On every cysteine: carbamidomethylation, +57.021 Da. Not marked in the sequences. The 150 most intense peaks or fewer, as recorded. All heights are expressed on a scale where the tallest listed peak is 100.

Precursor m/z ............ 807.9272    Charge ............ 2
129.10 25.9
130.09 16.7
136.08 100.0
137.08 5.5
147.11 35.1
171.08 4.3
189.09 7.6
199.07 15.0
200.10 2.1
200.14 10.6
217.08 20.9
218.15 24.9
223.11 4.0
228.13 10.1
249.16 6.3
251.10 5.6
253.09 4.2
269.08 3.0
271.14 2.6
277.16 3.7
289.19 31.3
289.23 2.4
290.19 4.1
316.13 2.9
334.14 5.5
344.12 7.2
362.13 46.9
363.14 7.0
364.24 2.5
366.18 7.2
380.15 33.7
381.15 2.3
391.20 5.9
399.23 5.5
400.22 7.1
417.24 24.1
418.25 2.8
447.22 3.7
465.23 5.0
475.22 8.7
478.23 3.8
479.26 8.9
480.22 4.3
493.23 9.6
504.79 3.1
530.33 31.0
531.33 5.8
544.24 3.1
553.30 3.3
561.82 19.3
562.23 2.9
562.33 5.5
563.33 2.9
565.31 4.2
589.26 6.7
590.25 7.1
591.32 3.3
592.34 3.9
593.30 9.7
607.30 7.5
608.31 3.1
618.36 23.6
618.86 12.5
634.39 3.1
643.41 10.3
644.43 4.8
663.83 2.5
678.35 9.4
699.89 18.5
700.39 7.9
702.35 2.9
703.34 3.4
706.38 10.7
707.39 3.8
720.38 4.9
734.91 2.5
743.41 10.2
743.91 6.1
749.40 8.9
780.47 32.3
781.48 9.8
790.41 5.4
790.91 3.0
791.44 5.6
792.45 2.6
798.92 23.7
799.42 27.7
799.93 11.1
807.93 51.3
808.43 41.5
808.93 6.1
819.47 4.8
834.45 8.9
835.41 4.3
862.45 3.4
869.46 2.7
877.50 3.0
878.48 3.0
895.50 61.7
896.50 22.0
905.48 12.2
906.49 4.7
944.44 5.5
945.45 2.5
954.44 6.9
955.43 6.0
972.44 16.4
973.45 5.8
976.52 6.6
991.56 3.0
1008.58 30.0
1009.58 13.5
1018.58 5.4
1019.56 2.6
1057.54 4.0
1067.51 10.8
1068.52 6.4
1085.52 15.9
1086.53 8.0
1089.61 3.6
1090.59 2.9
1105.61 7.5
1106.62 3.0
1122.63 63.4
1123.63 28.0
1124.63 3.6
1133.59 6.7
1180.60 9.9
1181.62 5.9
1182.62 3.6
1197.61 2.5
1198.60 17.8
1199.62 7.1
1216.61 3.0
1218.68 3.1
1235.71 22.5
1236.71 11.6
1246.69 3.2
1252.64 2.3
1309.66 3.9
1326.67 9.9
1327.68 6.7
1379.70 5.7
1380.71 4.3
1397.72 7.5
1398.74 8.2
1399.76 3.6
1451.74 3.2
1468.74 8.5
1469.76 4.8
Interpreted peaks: 147.11 y1 +K, 218.15 y2 +A, 289.19 y3 +A, 417.24 y4 +Q, 530.33 y5 +I, 643.41 y6 +I, 780.47 y7 +H, 895.50 y8 +D, 1008.58 y9 +I, 1122.63 y10 +N, 561.82 y10 2+, 1235.71 y11 +L, 618.36 y11 2+, 699.89 y12 2+ +Y, 743.41 y13 2+ +S, 217.08 b2 +ES, 380.15 b3 +Y, 493.23 b4 +L, 972.44 b8, 1085.52 b9 +I, 1198.60 b10 +I, 1326.67 b11 +Q, 663.83 b11 2+, 1468.74 b13 +AA, 129.10 y1-H2O, 130.09 y1-NH3, 200.14 y2-H2O, 399.23 y4-H2O, 400.22 y4-NH3, 877.50 y8-H2O, 991.56 y9-NH3, 1105.61 y10-NH3, 553.30 y10-NH3 2+, 1218.68 y11-NH3, 199.07 b2-H2O, 362.13 b3-H2O, 475.22 b4-H2O, 589.26 b5-H2O, 590.25 b5-NH3, 702.35 b6-H2O, 954.44 b8-H2O, 1067.51 b9-H2O, 1180.60 b10-H2O, 1379.70 b12-H2O, 189.09 a2, 465.23 a4, 944.44 a8, 798.92 p-H2O 2+, 799.42 p-NH3 2+, 807.93 p 2+, 200.10 internal-QA, 223.11 internal-SY-CO, 228.13 internal-LN, 249.16 internal-YL-CO, 251.10 internal-SY, 253.09 internal-DH, 271.14 internal-QAA, 277.16 internal-YL, 364.24 internal-HII, 366.18 internal-IDH, 391.20 internal-YLN, 478.23 internal-SYLN, 479.26 internal-IDHI, 480.22 internal-NIDH, 136.08 imm(Y), 137.08 imm(Y) M+1, 290.19 y3 M+1, 363.14 b3-H2O M+1, 381.15 b3 M+1, 418.25 y4 M+1, 531.33 y5 M+1, 618.86 y11 2+ M+1, 700.39 y12 2+ M+1, 743.91 y13 2+ M+1, 781.48 y7 M+1, 799.93 p-NH3 2+ M+1, 808.43 p 2+ M+1, 808.93 p 2+ M+2, 896.50 y8 M+1, 945.45 a8 M+1, 973.45 b8 M+1, 1009.58 y9 M+1, 1068.52 b9-H2O M+1, 1086.53 b9 M+1, 1123.63 y10 M+1, 1124.63 y10 M+2, 1199.62 b10 M+1, 1236.71 y11 M+1, 1380.71 b12-H2O M+1, 1469.76 b13 M+1
Suggested sequence: ESYLNIDHIIQAAK (very strong, 99%)
Mods: none
Chemical formula: C72H115N19O23
Mass error: -0.9 ppm
Explained intensity: 82%
Backbone bonds with an ion: 13 of 13
Taxon: Legionella pneumophila
Precursor neutral mass: 1613.840 Da
Residues the ladder does not order: none

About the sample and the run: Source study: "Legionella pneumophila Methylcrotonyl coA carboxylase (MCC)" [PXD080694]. The study covers Legionella pneumophila subsp. pneumophila and Legionella pneumophila subsp. pneumophila str. Philadelphia 1. Conditions of this sample: strain: Philadelphia 1 (ATCC 33152); extract: StrepXT affinity purification, SDS-PAGE gel band. The digestion used trypsin. Instrument = Orbitrap Exploris 240.